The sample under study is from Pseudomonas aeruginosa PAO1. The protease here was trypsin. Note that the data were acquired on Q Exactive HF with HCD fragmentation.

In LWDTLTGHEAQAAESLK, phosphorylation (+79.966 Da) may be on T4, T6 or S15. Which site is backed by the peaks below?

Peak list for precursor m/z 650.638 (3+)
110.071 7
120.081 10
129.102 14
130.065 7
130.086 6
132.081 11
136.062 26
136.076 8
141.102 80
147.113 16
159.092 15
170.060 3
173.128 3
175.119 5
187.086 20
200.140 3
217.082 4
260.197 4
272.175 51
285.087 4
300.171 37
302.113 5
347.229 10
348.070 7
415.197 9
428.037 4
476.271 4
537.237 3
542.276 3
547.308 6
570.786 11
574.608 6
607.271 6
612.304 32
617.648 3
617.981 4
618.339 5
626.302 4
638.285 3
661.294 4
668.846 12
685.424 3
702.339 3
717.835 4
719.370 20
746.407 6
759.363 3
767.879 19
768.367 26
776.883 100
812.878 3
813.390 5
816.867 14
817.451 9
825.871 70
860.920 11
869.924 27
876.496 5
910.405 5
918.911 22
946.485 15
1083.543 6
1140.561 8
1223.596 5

The modification resides on T6; written in full, LWDTLT[Phospho]GHEAQAAESLK. Judged by y12^2 at 661.294 and y13^2 at 717.835, the fit is to T6 and not to T4. y3 at 347.229, y11^2 at 570.786 and y9 at 946.485 can be matched with the modification on T6, but not with it on S15.

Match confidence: confident, 99%
Peak identities:
- y15-98^2, 776.883
- y15^2, 825.871
- a2, 272.175
- b2, 300.171
- y12-98^2, 612.304
- y16-98^2, 869.924
- y16^2, 918.911
- y14-98^2, 719.370
- y1, 147.113
- imm W, 159.092
- y9, 946.485
- y1-18, 129.102
- y15-18^2, 816.867
- y13-98^2, 668.846
- y11^2, 570.786
- y3, 347.229
- b3, 415.197
- y11, 1140.561
- imm H, 110.071
- y1-17, 130.086
- y10, 1083.543
- y5, 547.308
- y7, 746.407
- y16-17^2, 910.405
- internal WD, 302.113
- y12-98, 1223.596
- y13^2, 717.835
- y12^2, 661.294
- y2, 260.197
- y4, 476.271
- precursor-98^3, 617.981
- internal DT, 217.082
- y10^2, 542.276